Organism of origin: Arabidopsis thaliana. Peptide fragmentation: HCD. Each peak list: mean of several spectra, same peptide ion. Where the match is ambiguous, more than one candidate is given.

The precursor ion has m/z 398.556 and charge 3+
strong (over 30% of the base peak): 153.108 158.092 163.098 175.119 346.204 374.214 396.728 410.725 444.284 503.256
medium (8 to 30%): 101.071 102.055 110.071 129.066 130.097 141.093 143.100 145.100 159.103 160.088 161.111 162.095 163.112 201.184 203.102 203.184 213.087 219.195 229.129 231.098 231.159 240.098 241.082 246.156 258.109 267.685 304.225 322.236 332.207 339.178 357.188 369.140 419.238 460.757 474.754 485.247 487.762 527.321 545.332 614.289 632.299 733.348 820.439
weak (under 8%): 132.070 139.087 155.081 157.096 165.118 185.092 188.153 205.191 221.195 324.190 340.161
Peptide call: [iTRAQ8plex]-RTEEQAR
Conf.: secure
Other possibilities: none
Mods: an iTRAQ 8-plex tag on the N-terminus
Calculated mass: 1192.6467 Da
Backbone bonds with an ion: 6 of 6
Protein's organism: Arabidopsis thaliana
Order not fixed by the main ion series: none
Annotation: Imm-Q (101.071); Imm-E (102.055); y1-NH3 (158.092); y1 (175.119); y2-NH3 (229.129); b1(2+) (231.159); y2 (246.156); b3(2+) (346.204); y3-NH3 (357.188); y3 (374.214); b4(2+) (410.725); b5(2+) (474.754); y4-H2O (485.247); y4 (503.256); b2-NH3 (545.332); y5-H2O (614.289); y5 (632.299); y6 (733.348); b4 (820.439)